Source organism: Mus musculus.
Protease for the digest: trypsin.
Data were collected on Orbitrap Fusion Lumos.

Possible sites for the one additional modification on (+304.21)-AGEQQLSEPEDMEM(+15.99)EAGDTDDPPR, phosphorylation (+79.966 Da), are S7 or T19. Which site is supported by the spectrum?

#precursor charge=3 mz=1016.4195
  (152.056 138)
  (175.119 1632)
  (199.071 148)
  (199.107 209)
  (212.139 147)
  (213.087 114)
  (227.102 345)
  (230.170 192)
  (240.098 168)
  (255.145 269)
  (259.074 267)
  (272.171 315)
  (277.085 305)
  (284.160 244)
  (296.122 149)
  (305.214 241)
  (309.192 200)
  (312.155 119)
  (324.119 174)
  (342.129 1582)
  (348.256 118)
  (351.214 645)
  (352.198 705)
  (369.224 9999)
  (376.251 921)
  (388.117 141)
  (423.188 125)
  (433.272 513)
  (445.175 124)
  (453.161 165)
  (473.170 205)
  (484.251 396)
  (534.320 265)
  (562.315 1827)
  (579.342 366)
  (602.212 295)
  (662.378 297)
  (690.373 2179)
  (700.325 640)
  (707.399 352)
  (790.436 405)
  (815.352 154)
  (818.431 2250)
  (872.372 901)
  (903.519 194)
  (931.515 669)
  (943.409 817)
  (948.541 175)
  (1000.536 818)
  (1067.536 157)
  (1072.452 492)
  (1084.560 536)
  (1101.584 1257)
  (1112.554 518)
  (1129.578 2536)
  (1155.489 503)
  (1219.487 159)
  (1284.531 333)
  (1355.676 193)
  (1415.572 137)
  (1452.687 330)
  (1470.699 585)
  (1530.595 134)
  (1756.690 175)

y(6) at 700.325, y(8) at 872.372 and y(9) at 943.409 will fit S7 but will not fit T19. The location is S7: (+304.21)-AGEQQLS(+79.97)EPEDMEM(+15.99)EAGDTDDPPR.

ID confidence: probable
Interpreted peaks: {"175.119": "y(1)", "272.171": "y(2)", "369.224": "y(3)", "484.251": "y(4)", "700.325": "y(6)", "815.352": "y(7)", "872.372": "y(8)", "943.409": "y(9)", "1072.452": "y(10)", "1219.487": "y(11)", "376.251": "b(1)", "433.272": "b(2)", "562.315": "b(3)", "690.373": "b(4)", "818.431": "b(5)", "931.515": "b(6)", "255.145": "y(2)-NH3", "351.214": "y(3)-H2O", "352.198": "y(3)-NH3", "1155.489": "y(11)-CH4SO", "1284.531": "y(12)-CH4SO", "1415.572": "y(13)-CH4SO", "1530.595": "y(14)-CH4SO", "1756.690": "y(16)-CH4SO", "1000.536": "b(7)-H3PO4", "1129.578": "b(8)-H3PO4", "1355.676": "b(10)-H3PO4", "1470.699": "b(11)-H3PO4", "348.256": "a(1)", "534.320": "a(3)", "662.378": "a(4)", "790.436": "a(5)", "903.519": "a(6)", "199.107": "int(EP-CO)", "213.087": "int(DP)", "227.102": "int(EP)", "259.074": "int(EM(+15.99)-H2O)", "277.085": "int(EM(+15.99))", "324.119": "int(PED-H2O)", "342.129": "int(PED)", "473.170": "int(PEDM)", "602.212": "int(PEDME)", "305.214": "intact tag"}